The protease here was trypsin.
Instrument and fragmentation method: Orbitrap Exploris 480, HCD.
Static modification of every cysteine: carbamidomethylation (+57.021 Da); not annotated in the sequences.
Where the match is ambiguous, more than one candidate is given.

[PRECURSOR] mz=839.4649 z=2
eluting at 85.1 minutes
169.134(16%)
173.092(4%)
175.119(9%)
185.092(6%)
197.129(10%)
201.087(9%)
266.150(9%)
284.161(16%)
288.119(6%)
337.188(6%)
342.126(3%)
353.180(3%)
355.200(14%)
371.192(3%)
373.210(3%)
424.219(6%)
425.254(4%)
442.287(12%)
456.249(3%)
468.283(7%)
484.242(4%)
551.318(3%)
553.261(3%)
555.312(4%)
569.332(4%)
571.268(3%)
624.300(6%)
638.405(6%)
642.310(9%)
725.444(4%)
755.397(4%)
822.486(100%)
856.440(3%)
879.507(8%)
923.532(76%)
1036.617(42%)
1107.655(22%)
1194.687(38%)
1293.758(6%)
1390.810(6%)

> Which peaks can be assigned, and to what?
175.119 [y1]; 638.405 [y6]; 822.486 [y8]; 923.532 [y9]; 1036.617 [y10]; 1107.655 [y11]; 1194.687 [y12]; 1293.758 [y13]; 1390.810 [y14]; 201.087 [b2]; 288.119 [b3]; 484.242 [b5]; 571.268 [b6]; 642.310 [b7]; 755.397 [b8]; 856.440 [b9]; 425.254 [y4-NH3]; 553.261 [b6-H2O]; 624.300 [b7-H2O]; 173.092 [a2]; 456.249 [a5]; 169.134 [int. PV-CO]; 185.092 [int. SP]; 197.129 [int. PV]; 266.150 [int. SPV-H2O]; 284.161 [int. SPV]; 355.200 [int. PVSA]; 371.192 [int. SPVS]; 373.210 [int. SAIT]; 468.283 [int. PVSAI]; 569.332 [int. PVSAIT]

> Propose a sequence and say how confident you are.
{"AESPVSAITPSPVPAVR": "confident"}

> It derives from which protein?
Chorion early B (BmCho-112, A0A0K2S2Y9), residues 130 to 146 (not unique: other genes encoding it, 1).